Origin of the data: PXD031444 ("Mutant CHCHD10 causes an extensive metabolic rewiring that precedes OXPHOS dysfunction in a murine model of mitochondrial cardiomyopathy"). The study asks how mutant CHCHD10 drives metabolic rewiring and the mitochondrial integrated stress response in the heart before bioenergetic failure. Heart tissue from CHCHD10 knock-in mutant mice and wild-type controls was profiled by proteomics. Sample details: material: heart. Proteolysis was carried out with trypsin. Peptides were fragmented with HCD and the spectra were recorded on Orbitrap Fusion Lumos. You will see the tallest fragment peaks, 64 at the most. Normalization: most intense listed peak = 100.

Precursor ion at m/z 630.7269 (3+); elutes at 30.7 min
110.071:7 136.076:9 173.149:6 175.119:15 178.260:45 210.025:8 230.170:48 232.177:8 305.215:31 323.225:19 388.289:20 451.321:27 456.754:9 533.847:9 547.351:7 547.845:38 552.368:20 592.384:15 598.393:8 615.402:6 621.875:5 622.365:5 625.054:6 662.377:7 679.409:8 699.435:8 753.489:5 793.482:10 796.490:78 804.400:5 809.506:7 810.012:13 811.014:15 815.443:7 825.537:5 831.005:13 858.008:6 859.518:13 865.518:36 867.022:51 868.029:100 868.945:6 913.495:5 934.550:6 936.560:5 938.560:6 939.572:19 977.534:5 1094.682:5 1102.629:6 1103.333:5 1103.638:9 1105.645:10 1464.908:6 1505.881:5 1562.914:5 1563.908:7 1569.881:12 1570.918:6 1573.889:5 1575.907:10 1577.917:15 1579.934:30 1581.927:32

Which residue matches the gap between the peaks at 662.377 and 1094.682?
The residue mass of lysine (K) with a TMTpro tag is 432.302, which matches the gap of 432.305.

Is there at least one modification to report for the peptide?
Yes. On the peptide: a TMTpro tag on K3, a TMTpro tag on K4 and a TMTpro tag on K8.

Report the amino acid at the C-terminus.
K = lysine.

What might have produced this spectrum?
DNK[+304.2071]K[+304.2071]PFTK[+304.2071]
How sure: 0.99

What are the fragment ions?
m/z 796.490: y4
m/z 547.845: b4^2+
m/z 305.215: cleaved tag
m/z 451.321: y1
m/z 552.368: y2
m/z 592.384: y7^3+
m/z 699.435: y3
m/z 662.377: b3
m/z 625.054: precursor-NH3^3+
m/z 1094.682: b4